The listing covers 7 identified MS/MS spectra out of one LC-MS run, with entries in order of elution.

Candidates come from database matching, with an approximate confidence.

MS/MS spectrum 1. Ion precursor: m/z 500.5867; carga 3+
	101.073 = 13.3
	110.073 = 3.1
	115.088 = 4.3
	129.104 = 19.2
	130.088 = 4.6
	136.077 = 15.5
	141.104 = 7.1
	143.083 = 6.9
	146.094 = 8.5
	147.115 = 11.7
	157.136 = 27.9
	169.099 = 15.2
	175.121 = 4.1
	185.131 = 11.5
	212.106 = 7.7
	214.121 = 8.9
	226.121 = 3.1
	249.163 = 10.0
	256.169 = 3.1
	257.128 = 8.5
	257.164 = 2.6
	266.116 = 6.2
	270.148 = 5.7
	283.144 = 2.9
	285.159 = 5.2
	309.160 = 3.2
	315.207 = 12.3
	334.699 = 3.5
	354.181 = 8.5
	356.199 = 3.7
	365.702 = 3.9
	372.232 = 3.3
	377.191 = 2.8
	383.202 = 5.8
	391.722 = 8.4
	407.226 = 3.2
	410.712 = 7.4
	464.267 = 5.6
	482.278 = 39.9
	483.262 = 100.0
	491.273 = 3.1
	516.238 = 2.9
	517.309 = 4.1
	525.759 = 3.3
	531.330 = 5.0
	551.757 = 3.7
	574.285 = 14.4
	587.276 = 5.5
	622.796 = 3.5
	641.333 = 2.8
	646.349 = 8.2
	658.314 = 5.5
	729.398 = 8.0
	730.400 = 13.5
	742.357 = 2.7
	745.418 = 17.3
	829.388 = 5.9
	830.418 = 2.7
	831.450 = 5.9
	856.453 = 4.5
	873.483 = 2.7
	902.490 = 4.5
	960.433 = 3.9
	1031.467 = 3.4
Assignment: AIAAAAAMSHESNQK (0.99)
Modified residues: none | Backbone bonds with an ion: 9 of 14 | Measured neutral mass: 1498.738 Da
Ion assignments:
101.073	Imm-Q
110.073	Imm-H
129.104	y1-H2O
130.088	y1-NH3
147.115	y1
157.136	a2
185.131	b2
256.169	b3
257.164	y2-H2O
516.238	y9++
551.757	y10++
587.276	y11++
622.796	y12++
658.314	y13++
742.357	y6
829.388	y7
960.433	y8
1031.467	y9

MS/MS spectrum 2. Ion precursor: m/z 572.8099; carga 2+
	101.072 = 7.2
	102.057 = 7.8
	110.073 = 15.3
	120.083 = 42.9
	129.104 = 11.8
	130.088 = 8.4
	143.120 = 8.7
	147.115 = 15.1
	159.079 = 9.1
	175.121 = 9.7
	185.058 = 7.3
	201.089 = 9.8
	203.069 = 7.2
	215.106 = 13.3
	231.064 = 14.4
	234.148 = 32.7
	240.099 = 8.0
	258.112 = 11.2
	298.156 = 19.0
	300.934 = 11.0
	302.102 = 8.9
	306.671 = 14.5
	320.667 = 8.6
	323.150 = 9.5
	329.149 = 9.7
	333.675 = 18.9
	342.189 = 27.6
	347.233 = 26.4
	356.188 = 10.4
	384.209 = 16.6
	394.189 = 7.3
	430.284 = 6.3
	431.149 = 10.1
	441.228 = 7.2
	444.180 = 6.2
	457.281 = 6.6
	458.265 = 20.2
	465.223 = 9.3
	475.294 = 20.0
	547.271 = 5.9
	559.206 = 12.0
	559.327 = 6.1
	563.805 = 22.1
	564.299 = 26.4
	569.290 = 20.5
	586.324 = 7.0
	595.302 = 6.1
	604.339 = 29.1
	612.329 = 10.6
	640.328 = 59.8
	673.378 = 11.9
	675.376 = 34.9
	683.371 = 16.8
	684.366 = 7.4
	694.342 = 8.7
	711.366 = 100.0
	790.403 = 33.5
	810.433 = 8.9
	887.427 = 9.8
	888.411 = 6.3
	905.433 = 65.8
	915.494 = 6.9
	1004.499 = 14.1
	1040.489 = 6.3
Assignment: QTELNEALAR (0.90)
Modified residues: none | Backbone bonds with an ion: 4 of 9 | Measured neutral mass: 1143.605 Da
Ion assignments:
101.072	a1
102.057	Imm-E
175.121	y1
430.284	y4
559.327	y5
563.805	precursor-H2O++
564.299	precursor-NH3++
915.494	y8

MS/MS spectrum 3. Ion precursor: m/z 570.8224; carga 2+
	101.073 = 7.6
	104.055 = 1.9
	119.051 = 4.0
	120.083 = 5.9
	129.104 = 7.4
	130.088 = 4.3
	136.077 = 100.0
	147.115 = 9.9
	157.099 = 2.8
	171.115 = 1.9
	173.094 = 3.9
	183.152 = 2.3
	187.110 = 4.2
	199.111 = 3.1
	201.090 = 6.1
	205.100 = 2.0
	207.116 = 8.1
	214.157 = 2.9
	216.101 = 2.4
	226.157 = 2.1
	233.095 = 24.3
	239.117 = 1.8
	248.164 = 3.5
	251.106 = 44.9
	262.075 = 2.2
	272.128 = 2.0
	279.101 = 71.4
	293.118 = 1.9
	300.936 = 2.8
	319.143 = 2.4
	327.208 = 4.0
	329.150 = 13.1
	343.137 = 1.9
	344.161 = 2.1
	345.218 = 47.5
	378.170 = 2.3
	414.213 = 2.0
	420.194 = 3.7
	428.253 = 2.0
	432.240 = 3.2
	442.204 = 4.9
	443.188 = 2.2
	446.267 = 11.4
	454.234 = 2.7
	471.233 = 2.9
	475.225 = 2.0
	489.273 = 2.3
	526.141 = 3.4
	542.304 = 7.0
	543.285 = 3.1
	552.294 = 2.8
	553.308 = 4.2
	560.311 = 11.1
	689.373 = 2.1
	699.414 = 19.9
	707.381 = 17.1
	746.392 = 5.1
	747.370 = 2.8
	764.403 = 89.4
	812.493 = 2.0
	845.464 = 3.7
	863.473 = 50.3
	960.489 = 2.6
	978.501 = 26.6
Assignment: AEQIPIENVK (0.90)
Modified residues: none | Backbone bonds with an ion: 5 of 9 | Measured neutral mass: 1139.630 Da
Ion assignments:
101.073	Imm-Q
129.104	y1-H2O
130.088	y1-NH3
147.115	y1
173.094	a2
201.090	b2
329.150	b3
489.273	y4
699.414	y6
812.493	y7
Probable second peptide in the scan: YDVGFNTPTK, 2+, precursor 571.29. Ions: y2 248.164, b2 279.101, y3 345.218, b3 378.170, y4 446.267, y5 560.311, y6 707.381, y7 764.403, y8 863.473, y9 978.501

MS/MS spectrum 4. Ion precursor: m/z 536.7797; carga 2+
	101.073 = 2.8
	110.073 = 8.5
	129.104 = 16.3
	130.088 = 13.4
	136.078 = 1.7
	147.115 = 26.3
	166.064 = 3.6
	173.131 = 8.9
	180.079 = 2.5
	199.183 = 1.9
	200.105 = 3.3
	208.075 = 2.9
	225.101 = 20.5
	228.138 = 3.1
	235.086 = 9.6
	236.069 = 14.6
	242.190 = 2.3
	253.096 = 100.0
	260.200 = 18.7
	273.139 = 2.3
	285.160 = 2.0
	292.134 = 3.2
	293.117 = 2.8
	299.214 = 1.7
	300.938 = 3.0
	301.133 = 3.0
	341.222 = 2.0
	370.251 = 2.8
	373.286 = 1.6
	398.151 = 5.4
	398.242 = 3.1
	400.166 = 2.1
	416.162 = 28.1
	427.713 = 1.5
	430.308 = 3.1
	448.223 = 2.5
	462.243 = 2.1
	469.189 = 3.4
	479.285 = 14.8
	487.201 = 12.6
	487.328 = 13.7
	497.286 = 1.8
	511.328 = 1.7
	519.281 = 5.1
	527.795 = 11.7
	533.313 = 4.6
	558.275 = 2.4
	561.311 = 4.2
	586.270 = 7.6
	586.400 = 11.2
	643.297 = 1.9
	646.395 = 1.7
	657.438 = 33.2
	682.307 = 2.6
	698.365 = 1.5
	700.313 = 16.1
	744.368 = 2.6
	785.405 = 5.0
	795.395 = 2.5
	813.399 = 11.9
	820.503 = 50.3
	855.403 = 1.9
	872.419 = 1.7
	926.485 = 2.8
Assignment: SLQTEYGFK (0.90)
Modified residues: none | Backbone bonds with an ion: 4 of 8 | Measured neutral mass: 1071.545 Da
Ion assignments:
129.104	y1-H2O
130.088	y1-NH3
136.078	Imm-Y
147.115	y1
173.131	a2
427.713	y7-H2O++
643.297	y5
744.368	y6
855.403	y7-NH3
872.419	y7

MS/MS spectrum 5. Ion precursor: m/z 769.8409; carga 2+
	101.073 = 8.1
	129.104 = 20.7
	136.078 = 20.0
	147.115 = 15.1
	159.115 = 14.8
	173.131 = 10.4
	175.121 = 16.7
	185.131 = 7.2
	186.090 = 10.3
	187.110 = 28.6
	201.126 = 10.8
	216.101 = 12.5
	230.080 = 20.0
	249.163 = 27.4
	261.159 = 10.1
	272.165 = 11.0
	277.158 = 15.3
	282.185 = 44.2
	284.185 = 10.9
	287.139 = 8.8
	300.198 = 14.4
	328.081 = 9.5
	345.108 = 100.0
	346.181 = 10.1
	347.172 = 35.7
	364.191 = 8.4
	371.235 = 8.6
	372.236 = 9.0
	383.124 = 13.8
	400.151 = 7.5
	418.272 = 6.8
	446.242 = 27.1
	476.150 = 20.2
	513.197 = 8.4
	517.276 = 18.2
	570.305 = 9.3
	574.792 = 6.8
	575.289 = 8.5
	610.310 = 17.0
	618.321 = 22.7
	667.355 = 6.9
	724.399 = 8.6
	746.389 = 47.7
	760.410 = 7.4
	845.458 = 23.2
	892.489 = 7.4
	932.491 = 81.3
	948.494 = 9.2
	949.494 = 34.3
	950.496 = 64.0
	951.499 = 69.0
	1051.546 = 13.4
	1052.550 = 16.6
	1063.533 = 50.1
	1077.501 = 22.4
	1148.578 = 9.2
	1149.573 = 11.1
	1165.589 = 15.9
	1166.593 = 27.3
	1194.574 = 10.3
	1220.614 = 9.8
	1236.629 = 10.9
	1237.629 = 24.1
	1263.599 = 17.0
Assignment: DNDMMSVQTAVGDR (0.99)
Modified residues: none | Backbone bonds with an ion: 10 of 13 | Measured neutral mass: 1537.667 Da
Ion assignments:
101.073	Imm-Q
175.121	y1
230.080	b2
272.165	internal TAV
328.081	b3-NH3
345.108	b3
347.172	y3
446.242	y4
476.150	b4
517.276	y5
746.389	y7
845.458	y8
932.491	y9
1063.533	y10
1194.574	y11

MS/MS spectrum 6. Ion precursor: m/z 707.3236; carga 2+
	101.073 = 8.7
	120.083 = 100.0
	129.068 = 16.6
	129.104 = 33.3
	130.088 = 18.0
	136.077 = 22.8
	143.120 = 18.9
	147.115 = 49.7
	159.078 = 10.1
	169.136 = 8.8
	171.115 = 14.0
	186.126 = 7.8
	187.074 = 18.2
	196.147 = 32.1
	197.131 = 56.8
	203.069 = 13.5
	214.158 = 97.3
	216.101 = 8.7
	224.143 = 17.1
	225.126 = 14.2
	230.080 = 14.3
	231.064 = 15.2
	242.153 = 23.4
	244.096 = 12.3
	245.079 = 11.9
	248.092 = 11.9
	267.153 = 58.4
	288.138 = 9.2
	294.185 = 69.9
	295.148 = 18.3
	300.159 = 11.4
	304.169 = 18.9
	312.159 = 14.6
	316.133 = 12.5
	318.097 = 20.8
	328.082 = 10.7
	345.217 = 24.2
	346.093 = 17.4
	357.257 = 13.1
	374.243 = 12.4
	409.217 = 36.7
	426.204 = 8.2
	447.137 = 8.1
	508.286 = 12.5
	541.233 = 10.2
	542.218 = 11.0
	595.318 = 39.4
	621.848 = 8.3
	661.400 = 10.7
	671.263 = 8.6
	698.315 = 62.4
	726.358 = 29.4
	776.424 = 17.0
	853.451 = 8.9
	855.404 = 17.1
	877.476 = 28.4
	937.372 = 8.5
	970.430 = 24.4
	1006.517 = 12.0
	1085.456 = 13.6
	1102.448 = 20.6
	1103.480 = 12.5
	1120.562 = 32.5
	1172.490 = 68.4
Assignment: QISDDEMSVDFK (0.99)
Modified residues: none | Backbone bonds with an ion: 10 of 11 | Measured neutral mass: 1412.633 Da
Ion assignments:
101.073	a1
120.083	Imm-F
129.104	y1-H2O
130.088	y1-NH3
147.115	y1
203.069	internal SD
214.158	a2
224.143	b2-H2O
225.126	b2-NH3
231.064	internal DD
242.153	b2
245.079	internal DE
294.185	y2
312.159	b3-NH3
318.097	internal SDD
409.217	y3
426.204	b4-H2O
508.286	y4
541.233	b5-H2O
542.218	b5-NH3
595.318	y5
671.263	b6-NH3
698.315	precursor-H2O++
726.358	y6
855.404	y7
970.430	y8
1085.456	y9
1102.448	b10-H2O
1172.490	y10
Probable second peptide in the scan: FFNETDSTVNLK, 2+, precursor 707.86. Ions: b2 295.148, y3 374.243, y6 661.400, y7 776.424, y8 877.476, y9 1006.517, y10 1120.562

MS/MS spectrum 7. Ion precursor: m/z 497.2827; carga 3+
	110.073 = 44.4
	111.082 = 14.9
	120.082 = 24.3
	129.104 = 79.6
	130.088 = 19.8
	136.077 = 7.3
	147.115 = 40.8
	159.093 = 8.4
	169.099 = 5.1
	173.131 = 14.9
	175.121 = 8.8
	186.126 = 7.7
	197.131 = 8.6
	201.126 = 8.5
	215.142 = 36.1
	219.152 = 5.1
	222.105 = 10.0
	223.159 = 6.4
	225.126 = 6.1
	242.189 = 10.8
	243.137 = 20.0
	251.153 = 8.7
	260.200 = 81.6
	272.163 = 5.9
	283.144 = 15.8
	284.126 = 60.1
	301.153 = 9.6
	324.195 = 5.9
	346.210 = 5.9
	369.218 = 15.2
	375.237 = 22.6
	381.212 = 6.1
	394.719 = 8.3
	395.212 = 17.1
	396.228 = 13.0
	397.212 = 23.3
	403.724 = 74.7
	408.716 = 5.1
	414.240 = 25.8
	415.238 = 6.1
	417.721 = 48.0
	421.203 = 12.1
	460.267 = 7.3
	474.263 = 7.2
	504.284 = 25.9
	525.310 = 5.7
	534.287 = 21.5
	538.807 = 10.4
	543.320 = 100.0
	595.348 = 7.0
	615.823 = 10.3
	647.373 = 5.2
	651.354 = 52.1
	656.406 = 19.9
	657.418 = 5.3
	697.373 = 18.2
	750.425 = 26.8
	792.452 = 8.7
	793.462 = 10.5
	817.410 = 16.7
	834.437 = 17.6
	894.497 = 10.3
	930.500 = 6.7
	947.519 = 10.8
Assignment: DGKLPWHIPADLK (0.99)
Modified residues: none | Backbone bonds with an ion: 7 of 12 | Measured neutral mass: 1488.826 Da
Ion assignments:
110.073	Imm-H
129.104	y1-H2O
130.088	y1-NH3
147.115	y1
159.093	Imm-W
169.099	internal PA
186.126	internal GK
223.159	internal HI-CO
242.189	y2-H2O
251.153	internal HI
260.200	y2
272.163	y5++
283.144	b3-H2O
284.126	b3-NH3
301.153	b3
396.228	b4-H2O
397.212	b4-NH3
408.716	b7-H2O++
414.240	b4
417.721	b7++
421.203	internal PWH
474.263	b8++
525.310	y5-H2O
534.287	internal LPWH
538.807	y9++
543.320	y5
595.348	y10++
615.823	b11++
656.406	y6
697.373	b6
793.462	y7
817.410	b7-NH3
834.437	b7
930.500	b8-NH3
947.519	b8
Probable second peptide in the scan: ELVFESLR, 2+, precursor 496.78. Ions: y1 175.121, b2 243.137, y3 375.237, y4 504.284, y5 651.354, y6 750.425

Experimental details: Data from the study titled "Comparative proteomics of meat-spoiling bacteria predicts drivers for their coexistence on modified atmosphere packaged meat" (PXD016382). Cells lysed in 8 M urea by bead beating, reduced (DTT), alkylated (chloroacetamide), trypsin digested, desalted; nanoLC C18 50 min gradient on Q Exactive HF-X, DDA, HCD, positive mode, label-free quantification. Conditions of this sample: material: bacterial cells; medium: meat simulation medium; time: exponential growth phase. Cleaved with trypsin. The peptide ions were fragmented by HCD; the mass spectrometer was Q Exactive HF-X.